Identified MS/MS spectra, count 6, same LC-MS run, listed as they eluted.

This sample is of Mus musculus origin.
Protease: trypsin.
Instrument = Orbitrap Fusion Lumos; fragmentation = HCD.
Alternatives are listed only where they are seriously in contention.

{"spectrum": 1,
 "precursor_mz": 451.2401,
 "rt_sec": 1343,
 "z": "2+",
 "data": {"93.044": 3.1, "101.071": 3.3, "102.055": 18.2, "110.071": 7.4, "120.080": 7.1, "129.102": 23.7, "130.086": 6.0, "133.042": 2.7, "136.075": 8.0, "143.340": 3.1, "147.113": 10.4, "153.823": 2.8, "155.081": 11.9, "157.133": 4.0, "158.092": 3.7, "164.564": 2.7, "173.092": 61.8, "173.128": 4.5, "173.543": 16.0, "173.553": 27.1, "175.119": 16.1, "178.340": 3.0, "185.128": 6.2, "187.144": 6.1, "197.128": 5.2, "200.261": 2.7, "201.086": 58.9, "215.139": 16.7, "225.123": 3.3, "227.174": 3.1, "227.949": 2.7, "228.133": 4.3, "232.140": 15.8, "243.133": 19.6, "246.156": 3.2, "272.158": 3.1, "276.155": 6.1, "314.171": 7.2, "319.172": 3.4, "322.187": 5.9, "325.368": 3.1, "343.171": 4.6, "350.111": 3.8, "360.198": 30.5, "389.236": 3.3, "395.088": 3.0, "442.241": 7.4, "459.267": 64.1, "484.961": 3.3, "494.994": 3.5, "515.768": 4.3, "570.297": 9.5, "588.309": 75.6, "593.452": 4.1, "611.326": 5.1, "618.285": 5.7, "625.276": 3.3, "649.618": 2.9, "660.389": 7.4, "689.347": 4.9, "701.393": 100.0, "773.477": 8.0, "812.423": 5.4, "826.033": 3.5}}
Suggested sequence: AELEVQGR
Confidence: confident
Matched peaks: 101.071: immonium Q | 102.055: immonium E | 158.092: y1-NH3 | 173.092: a2 | 175.119: y1 | 201.086: b2 | 215.139: int. EL-CO | 225.123: int. EL-H2O | 228.133: int. VQ | 232.140: y2 | 243.133: int. EL | 314.171: b3 | 343.171: y3-NH3 | 360.198: y3 | 459.267: y4 | 570.297: y5-H2O | 588.309: y5 | 701.393: y6 | 812.423: y7-H2O

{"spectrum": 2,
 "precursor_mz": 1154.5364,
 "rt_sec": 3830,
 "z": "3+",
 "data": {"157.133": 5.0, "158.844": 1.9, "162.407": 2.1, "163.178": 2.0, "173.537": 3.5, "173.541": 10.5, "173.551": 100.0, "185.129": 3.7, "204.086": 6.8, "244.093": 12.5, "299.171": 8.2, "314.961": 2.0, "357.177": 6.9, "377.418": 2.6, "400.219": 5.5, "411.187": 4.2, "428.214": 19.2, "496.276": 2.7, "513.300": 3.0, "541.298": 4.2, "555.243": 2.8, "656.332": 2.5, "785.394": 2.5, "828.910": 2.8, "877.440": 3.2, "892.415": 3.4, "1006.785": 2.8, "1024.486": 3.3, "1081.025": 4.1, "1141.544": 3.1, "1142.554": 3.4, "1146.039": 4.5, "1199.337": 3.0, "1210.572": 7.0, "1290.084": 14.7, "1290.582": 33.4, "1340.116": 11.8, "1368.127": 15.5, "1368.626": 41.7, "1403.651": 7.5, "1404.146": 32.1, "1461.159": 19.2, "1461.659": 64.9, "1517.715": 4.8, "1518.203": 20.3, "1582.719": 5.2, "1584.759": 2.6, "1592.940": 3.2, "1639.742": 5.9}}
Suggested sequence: ALNEIDAGVC(cam)EELTYEEIRDTYPEEYALR
Confidence: probable
Matched peaks: 157.133: a2 | 185.129: b2 | 244.093: int. DAG | 299.171: b3 | 357.177: int. LNE | 400.219: a4 | 411.187: b4-NH3 | 428.214: b4 | 513.300: a5 | 541.298: b5 | 877.440: y7 | 1024.486: y16++ | 1081.025: y17++ | 1141.544: y9 | 1142.554: y9 M+1 | 1290.084: y20++ | 1290.582: y20++ M+1 | 1368.127: y22++ | 1368.626: y22++ M+1 | 1403.651: y23++ | 1461.159: y24++ | 1461.659: b25-H2O++ | 1517.715: y25++

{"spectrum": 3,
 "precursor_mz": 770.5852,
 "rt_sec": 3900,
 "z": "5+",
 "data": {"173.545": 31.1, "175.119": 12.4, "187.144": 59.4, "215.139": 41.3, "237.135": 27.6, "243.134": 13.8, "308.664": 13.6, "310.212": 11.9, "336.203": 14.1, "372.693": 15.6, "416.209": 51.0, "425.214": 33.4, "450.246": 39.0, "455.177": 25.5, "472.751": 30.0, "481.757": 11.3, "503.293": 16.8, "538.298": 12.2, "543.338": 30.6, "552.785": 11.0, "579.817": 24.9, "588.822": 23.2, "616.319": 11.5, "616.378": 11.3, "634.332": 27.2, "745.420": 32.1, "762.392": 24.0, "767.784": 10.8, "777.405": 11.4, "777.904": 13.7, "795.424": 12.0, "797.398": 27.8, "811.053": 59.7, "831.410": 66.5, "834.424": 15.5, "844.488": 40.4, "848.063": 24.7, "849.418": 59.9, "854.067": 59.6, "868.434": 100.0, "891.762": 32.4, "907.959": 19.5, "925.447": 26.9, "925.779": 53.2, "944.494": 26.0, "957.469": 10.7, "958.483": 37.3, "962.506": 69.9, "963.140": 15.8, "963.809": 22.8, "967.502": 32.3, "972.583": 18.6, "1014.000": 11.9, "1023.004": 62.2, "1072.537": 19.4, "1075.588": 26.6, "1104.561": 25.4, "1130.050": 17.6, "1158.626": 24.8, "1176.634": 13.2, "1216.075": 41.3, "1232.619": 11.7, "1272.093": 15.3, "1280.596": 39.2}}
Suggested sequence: VHVNPSQSLLTLEGDDVETFNHALQHVAYMNTLR
Confidence: confident
Matched peaks: 175.119: y1 | 187.144: int. LT-CO | 215.139: int. LT | 237.135: b2 | 243.134: int. LE | 308.664: b6-H2O++ | 336.203: b3 | 372.693: b7-H2O++ | 416.209: b8-H2O++ | 425.214: b8++ | 450.246: b4 | 472.751: b9-H2O++ | 481.757: b9++ | 503.293: y4 | 538.298: b10++ | 552.785: y9++ | 579.817: b11-H2O++ | 588.822: b11++ | 616.319: b6-H2O | 634.332: b6 | 762.392: b7 | 777.405: y13++ | 777.904: y13++ M+1 | 797.398: y6 | 811.053: y21+++ | 831.410: b8-H2O | 834.424: y14++ | 849.418: b8 | 854.067: y22+++ | 868.434: y7 | 891.762: y23+++ | 907.959: y15++ | 925.447: y24+++ | 925.779: y24+++ M+1 | 944.494: b9-H2O | 958.483: y16++ | 962.506: b9 | 963.140: y25+++ | 967.502: y8 | 1014.000: y17-H2O++ | 1023.004: y17++ | 1072.537: y18++ | 1075.588: b10 | 1104.561: y9 | 1130.050: y19++ | 1158.626: b11-H2O | 1176.634: b11 | 1216.075: y21++ | 1232.619: y10 | 1272.093: y22-NH3++ | 1280.596: y22++

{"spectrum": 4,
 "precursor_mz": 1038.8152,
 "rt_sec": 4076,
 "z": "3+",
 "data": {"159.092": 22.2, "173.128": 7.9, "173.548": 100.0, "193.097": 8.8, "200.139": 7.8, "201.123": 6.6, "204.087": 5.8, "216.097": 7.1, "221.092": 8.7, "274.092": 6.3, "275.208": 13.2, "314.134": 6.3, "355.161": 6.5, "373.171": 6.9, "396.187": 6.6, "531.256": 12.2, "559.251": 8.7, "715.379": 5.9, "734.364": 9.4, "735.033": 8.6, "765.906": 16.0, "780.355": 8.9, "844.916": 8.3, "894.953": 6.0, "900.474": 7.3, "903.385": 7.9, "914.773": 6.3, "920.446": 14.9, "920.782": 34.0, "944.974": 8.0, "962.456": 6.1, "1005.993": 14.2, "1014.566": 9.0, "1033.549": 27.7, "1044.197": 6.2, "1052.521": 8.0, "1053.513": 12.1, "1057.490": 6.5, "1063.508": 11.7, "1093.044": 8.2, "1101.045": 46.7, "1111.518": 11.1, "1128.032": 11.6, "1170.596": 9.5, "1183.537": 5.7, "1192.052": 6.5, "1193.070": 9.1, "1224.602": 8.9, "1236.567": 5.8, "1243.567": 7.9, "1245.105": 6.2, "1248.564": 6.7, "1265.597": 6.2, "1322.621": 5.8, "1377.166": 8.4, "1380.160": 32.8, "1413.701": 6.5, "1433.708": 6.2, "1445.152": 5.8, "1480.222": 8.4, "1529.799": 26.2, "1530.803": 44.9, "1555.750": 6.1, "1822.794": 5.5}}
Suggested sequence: NLQDNFQEDPVQMSMIIYNC(cam)LKEER
Confidence: probable
Matched peaks: 200.139: a2 | 1005.993: y16++ | 1063.508: y17++ | 1111.518: y8 | 1128.032: y18++ | 1183.537: y19-NH3++ | 1192.052: y19++ | 1224.602: y9 | 1265.597: y20++ | 1322.621: y21++ | 1555.750: y12

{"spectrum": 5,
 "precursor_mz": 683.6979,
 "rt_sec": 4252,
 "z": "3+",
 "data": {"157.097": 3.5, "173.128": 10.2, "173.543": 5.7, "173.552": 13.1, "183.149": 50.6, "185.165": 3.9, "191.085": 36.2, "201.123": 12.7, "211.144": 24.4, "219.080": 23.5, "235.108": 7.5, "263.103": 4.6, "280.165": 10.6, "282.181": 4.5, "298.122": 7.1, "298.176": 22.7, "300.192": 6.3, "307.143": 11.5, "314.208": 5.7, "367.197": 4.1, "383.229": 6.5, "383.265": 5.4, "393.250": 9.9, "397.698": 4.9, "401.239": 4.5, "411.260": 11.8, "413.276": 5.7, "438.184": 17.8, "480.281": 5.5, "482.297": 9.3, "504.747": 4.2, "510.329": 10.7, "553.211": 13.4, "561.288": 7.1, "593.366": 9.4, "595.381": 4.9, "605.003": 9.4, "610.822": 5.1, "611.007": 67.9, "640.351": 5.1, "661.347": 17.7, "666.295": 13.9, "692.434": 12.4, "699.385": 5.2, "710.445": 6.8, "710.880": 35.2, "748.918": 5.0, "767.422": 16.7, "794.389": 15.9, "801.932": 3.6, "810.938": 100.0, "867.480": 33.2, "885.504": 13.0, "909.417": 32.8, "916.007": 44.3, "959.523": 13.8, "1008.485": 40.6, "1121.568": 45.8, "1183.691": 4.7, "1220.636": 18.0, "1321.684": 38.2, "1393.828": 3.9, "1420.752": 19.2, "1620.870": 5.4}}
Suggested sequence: MSPLSIVTVLVDKIDMC(cam)K
Confidence: confident
Matched peaks: 173.128: int. LS-CO | 183.149: int. PL-CO | 191.085: a2 | 201.123: int. LS | 211.144: int. PL | 219.080: b2 | 280.165: int. SPL-H2O | 282.181: int. SIV-H2O | 298.122: b3-H2O | 298.176: int. SPL | 300.192: int. SIV | 307.143: y2 | 314.208: int. LSI | 397.698: y6++ | 401.239: int. SIVT | 411.260: int. PLSI | 413.276: int. LSIV | 438.184: y3 | 504.747: y8++ | 510.329: int. PLSIV | 553.211: y4 | 561.288: y9++ | 610.822: y10++ | 611.007: y16+++ | 661.347: y11++ | 666.295: y5 | 710.880: y12++ | 767.422: y13++ | 794.389: y6 | 801.932: y14-H2O++ | 810.938: y14++ | 867.480: y15++ | 909.417: y7 | 916.007: y16++ | 959.523: y17++ | 1008.485: y8 | 1121.568: y9 | 1220.636: y10 | 1321.684: y11 | 1420.752: y12 | 1620.870: y14

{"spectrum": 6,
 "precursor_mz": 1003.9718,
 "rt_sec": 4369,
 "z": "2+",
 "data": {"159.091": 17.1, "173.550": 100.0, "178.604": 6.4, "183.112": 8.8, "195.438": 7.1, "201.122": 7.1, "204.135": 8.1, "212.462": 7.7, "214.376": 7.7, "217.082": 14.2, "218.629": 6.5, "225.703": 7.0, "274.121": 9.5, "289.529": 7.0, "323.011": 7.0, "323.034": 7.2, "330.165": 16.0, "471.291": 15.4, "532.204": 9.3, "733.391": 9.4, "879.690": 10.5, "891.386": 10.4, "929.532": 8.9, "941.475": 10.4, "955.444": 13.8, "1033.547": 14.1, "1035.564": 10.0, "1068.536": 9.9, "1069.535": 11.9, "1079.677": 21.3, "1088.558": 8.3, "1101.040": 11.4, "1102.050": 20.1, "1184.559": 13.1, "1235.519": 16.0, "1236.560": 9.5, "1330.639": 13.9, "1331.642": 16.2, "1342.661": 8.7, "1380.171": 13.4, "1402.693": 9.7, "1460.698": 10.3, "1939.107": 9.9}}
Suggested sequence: SELFEAFDLFDVQDFGK
Confidence: probable
Matched peaks: 204.135: y2 | 217.082: b2 | 330.165: b3 | 955.444: y8 | 1068.536: y9 | 1069.535: y9 M+1 | 1330.639: y11 | 1331.642: y11 M+1